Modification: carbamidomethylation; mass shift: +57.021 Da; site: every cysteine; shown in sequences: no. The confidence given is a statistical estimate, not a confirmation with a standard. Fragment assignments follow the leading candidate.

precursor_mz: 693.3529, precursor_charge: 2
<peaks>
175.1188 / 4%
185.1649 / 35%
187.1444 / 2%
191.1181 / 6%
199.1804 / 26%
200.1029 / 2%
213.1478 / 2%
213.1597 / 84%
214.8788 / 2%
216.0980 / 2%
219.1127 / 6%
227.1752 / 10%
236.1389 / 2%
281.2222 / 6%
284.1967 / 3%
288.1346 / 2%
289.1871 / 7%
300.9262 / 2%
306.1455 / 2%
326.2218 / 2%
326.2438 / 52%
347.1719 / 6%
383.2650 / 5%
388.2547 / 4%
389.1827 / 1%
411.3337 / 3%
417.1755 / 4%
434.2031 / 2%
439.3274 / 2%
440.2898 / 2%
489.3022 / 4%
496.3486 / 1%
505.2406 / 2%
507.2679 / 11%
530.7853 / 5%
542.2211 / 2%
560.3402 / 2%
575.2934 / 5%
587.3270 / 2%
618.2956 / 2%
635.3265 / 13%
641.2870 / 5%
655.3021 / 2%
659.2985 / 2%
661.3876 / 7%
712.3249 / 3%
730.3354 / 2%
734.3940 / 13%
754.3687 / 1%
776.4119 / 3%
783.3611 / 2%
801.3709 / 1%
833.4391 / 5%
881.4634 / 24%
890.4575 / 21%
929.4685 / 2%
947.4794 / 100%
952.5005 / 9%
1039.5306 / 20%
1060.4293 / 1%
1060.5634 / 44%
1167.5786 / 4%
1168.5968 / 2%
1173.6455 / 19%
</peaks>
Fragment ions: 175.1188 (y1+ +R), 507.2679 (y4+ +GQF), 635.3265 (y5+ +Q), 734.3940 (y6+ +V), 881.4634 (y7+ +F), 952.5005 (y8+ +A), 1039.5306 (y9+ +S), 219.1127 (b2+ +FA), 347.1719 (b3+ +Q), 434.2031 (b4+ +S), 505.2406 (b5+ +A), 618.2956 (y5-NH3+), 575.2934 (y10-H2O++), 417.1755 (b4-NH3+), 191.1181 (a2+), 288.1346 (internal-SAF-H2O), 306.1455 (internal-SAF)
Leading candidate: FAQSAFVQGQFR
Match confidence: very high
PTMs: none
Formula: C64H92N18O17
Bonds covered: 8 of 11
Neutral mass: 1384.691 Da
Looks chimeric with: IVIIGGGDTATVAAK (2+), giving 213.1597 (b2+), 289.1871 (y3+), 326.2438 (b3+), 388.2547 (y4+), 439.3274 (b4+), 489.3022 (y5+), 496.3486 (b5+), 560.3402 (y6+), 661.3876 (y7+), 776.4119 (y8+), 833.4391 (y9+), 890.4575 (y10+), 947.4794 (y11+), 1060.5634 (y12+), 1173.6455 (y13+)

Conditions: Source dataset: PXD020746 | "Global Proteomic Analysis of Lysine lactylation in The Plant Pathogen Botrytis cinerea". Sample conditions: organism: Botrytis cinerea; strain: B05.10; material: mycelium; genotype: wild type; medium: YEPD; extract: anti-lactyllysine enriched tryptic peptides. The enzyme used for digestion was trypsin. The spectra come from Q Exactive HF, and fragmentation was by HCD.